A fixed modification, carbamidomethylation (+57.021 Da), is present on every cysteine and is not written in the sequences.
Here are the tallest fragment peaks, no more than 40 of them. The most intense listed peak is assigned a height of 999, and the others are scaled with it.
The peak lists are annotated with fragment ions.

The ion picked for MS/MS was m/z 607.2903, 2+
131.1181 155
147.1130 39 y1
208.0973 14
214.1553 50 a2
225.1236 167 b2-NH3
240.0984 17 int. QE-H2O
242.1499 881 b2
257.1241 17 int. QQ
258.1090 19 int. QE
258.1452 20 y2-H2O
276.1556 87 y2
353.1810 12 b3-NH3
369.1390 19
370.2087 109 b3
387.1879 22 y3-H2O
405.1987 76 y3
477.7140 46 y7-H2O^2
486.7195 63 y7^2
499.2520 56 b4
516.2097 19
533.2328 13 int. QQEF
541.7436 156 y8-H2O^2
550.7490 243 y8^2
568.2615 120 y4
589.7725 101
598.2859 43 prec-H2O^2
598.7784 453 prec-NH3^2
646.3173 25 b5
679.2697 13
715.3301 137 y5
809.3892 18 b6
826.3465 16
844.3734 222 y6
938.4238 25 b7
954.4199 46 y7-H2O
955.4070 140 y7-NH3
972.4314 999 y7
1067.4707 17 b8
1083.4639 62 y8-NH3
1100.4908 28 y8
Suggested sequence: LQQEFYEEK (0.99)
Molecular formula: C55H80N12O19
Explained intensity: 93%
Cleavages seen: 8 of 8
Observed mass: 1212.566 Da
Order taken from the database: none

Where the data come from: Fragmentation: HCD. Sample: chemically synthesised peptides.